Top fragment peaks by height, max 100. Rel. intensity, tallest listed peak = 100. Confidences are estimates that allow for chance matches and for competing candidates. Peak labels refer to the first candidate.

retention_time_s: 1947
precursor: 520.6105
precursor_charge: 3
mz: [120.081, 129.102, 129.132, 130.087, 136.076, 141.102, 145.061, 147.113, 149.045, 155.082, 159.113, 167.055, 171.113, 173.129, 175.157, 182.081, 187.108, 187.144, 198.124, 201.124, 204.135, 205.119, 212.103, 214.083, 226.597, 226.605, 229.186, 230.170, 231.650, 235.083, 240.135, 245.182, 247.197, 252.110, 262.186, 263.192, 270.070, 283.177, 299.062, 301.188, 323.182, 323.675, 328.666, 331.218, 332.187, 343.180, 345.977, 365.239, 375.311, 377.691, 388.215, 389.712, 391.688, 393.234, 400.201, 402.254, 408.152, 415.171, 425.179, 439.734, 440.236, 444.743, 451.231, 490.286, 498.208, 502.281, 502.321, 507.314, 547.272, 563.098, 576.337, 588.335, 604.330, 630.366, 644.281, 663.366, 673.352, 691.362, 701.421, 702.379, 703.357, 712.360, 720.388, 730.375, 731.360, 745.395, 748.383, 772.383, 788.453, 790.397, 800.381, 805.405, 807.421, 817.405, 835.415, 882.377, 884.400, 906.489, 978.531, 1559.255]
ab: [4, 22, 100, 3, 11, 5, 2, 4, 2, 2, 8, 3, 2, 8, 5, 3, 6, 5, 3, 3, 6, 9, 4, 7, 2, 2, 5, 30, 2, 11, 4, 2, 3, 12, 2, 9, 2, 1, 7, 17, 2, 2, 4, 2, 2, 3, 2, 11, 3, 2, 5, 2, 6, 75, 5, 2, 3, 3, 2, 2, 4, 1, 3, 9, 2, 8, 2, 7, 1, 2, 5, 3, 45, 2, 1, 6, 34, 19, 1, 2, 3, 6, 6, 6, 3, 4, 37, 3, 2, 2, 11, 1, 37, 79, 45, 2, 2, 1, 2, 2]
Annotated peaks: y1-H2O = 129.102 | y1-NH3 = 130.087 | imm. Y = 136.076 | y1 = 147.113 | y2-NH3 = 187.108 | y2 = 204.135 | b2-NH3 = 235.083 | b2 = 252.110 | y3-H2O = 283.177 | y3 = 301.188 | y4 = 388.215 | b3 = 415.171 | b4-H2O = 498.208 | y6 = 588.335 | b5 = 644.281 | y7 = 701.421 | y8 = 788.453
Sequences that fit:
* NHYTQKSLSLSPGK [90%]
Modifications: none
Formula: C68H110N20O22
Monoisotopic mass: 1558.8104 Da
Precursor error: -0.4 ppm
Intensity explained: 12%
Bond coverage: 10 of 13
Protein's organism: Homo sapiens
Neutral mass: 1558.810 Da
Specificity: one end was not made by the enzyme

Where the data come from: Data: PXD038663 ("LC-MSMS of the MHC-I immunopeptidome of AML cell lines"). The sample under study is from Homo sapiens. The study asks whether the hypomethylating agent 5-azacytidine increases presentation of MHC-I-associated peptides derived from endogenous retroelements and cancer-testis antigens in acute myeloid leukemia cell lines. AML cell lines were treated with azacytidine or left untreated, and their MHC-I immunopeptidomes were profiled by TMT-labelled LC-MS/MS alongside RNA-seq in a proteogenomic approach. Experimental condition: strain: THP-1; material: cells; health: childhood acute monocytic leukemia; extract: MHC-I immunoprecipitated peptides (W6/32); medium: RPMI 1640 with 10% FBS. The digestion used trypsin. The instrument used was Orbitrap Exploris 480.